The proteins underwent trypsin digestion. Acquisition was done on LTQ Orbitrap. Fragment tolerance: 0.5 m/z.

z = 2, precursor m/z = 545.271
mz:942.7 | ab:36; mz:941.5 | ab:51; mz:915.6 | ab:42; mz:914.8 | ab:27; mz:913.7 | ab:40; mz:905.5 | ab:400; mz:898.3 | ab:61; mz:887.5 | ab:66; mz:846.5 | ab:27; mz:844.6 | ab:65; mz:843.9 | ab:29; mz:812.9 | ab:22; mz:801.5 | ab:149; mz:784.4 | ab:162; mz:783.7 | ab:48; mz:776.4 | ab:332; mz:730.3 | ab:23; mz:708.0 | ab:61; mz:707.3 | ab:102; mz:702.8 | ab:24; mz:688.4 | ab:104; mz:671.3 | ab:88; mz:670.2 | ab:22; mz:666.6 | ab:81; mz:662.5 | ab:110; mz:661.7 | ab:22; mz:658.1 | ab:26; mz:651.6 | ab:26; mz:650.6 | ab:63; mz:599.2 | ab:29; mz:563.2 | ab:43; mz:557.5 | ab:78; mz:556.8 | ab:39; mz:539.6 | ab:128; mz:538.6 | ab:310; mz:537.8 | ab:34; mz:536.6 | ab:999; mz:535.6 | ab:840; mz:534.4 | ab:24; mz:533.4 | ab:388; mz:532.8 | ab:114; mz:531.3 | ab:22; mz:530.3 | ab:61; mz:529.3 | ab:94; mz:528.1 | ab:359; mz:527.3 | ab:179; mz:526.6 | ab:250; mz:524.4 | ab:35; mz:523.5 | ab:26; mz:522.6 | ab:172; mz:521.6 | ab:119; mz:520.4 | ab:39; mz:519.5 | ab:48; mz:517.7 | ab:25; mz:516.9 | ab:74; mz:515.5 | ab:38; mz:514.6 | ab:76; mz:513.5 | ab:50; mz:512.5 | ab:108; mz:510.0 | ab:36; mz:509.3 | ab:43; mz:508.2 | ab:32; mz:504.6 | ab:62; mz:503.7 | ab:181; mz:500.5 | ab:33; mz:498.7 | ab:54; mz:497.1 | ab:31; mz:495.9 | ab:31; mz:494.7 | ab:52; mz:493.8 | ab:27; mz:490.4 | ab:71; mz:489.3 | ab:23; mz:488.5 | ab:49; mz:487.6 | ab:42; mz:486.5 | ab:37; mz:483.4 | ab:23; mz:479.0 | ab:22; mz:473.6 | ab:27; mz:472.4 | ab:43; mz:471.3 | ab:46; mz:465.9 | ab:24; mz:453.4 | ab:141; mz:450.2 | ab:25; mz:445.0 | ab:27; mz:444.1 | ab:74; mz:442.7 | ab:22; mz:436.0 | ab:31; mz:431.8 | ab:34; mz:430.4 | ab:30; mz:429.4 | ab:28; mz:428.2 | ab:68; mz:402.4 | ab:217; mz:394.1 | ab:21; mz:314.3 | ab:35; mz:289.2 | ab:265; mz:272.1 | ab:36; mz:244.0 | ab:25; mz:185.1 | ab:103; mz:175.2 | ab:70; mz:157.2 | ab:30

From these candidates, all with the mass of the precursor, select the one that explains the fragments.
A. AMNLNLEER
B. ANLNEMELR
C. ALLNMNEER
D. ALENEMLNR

D (ALENEMLNR).

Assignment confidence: 99%
Matched peaks: y1 at 175.2; y2 at 289.2; y3 at 402.4; y4 at 533.4; y5 at 662.5; y6 at 776.4; y7 at 905.5; y7++ at 453.4; b2 at 185.1; b3 at 314.3; b4 at 428.2; b6 at 688.4; b7 at 801.5; b6-NH3 at 671.3; b7-NH3 at 784.4; parent-H2O++ at 536.6; y4 13C at 534.4